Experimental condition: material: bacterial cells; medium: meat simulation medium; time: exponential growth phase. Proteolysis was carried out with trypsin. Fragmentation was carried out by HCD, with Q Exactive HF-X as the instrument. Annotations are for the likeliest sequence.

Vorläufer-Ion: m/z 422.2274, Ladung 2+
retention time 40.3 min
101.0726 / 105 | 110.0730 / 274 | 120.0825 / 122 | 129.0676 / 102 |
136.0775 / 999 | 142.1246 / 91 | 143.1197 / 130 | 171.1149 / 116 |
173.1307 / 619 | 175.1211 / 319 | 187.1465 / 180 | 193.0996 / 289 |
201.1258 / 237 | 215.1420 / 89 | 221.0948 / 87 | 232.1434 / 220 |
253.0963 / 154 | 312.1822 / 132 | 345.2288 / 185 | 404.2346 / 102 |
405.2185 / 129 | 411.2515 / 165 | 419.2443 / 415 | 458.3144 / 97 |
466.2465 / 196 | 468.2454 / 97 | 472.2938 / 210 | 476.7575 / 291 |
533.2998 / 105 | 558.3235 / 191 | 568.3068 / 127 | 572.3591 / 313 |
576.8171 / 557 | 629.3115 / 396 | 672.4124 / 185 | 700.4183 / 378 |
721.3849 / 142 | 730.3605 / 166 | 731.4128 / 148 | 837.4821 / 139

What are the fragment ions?
175.1211 y1, 232.1434 y2, 466.2465 y4, 629.3115 y5, 730.3605 y6, 215.1420 b2, 187.1465 a2, 120.0825 imm F, 136.0775 imm Y

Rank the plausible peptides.
LTYSFGR - 0.99
Likely interfering peptide: ISIDHQNLIGR (3+), giving 201.1258 b2, 345.2288 y3, 458.3144 y4, 572.3591 y5, 700.4183 y6, 837.4821 y7